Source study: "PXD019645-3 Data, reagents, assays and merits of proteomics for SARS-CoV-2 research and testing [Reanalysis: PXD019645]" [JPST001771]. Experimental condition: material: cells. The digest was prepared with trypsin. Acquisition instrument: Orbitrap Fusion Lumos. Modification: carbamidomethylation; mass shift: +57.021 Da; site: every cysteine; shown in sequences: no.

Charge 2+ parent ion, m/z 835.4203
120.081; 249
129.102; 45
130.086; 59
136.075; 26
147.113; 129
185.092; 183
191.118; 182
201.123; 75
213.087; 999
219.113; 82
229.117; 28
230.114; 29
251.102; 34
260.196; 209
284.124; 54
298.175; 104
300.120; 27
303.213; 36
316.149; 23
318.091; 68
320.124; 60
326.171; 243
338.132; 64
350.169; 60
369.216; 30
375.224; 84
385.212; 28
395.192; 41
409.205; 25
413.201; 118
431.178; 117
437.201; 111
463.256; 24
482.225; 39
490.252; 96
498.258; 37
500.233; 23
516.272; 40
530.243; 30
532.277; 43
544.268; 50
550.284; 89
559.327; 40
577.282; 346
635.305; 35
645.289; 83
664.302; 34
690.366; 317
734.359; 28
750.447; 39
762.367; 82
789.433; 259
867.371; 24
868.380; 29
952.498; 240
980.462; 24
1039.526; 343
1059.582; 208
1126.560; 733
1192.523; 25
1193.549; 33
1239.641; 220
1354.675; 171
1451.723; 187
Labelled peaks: {"int PD": 213.087, "y10": 1126.560, "y5": 577.282, "y9": 1039.526, "y6": 690.366, "y7": 789.433, "imm F": 120.081, "int PDI": 326.171, "y8": 952.498, "y11": 1239.641, "y2": 260.196, "y13": 1451.723, "int PD-CO": 185.092, "a2": 191.118, "y12": 1354.675, "y1": 147.113, "int PDIS": 413.201, "int LSDD": 431.178, "int SSYV": 437.201, "y4": 490.252, "y3": 375.224, "b2": 219.113, "int IS": 201.123, "int SDD": 318.091, "int SSY": 338.132, "int SSY-H2O": 320.124, "int SYV": 350.169, "y1-NH3": 130.086, "int APD": 284.124, "y1-H2O": 129.102, "int SY": 251.102, "int DI": 229.117, "imm Y": 136.075, "b9": 980.462, "int SYVL": 463.256, "int PDISS": 500.233, "int DIS": 316.149}
Leading candidate: FAPDISSYVLSDDIK [99%]
Modified residues: none | Calculated mass: 1668.8247 Da | Precursor error: +0.8 ppm